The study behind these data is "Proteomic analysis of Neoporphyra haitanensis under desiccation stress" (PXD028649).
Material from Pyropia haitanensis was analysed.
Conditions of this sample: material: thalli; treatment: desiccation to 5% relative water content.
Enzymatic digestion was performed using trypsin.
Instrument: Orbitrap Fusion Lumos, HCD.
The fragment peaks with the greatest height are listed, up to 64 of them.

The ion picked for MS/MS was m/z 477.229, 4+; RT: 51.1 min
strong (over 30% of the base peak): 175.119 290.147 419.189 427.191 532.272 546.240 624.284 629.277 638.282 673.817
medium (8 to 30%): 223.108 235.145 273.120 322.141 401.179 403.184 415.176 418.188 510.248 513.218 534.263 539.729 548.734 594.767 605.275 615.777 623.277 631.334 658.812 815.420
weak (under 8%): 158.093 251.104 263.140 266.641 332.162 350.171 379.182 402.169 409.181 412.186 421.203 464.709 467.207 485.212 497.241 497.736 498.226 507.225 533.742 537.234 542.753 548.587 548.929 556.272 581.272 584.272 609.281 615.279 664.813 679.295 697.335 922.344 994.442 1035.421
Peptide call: YVSYALLAGDPSVLEDR with a calcium ion in place of two protons (+37.947 Da); the site is not settled (90%)
Assignments:
- 175.119: y1
- 290.147: y2
- 419.189: y3
- 532.272: y4
- 266.641: y4++
- 631.334: y5
- 815.420: y7
- 513.218: y9++
- 548.734: y10++
- 605.275: y11++
- 697.335: y13++
- 263.140: b2
- 350.171: b3
- 584.272: b5
- 158.093: y1-NH3
- 273.120: y2-NH3
- 401.179: y3-H2O
- 539.729: y10-H2O++
- 332.162: b3-H2O
- 235.145: a2
- 223.108: internal SY-CO
- 251.104: internal SY
- 322.141: internal SYA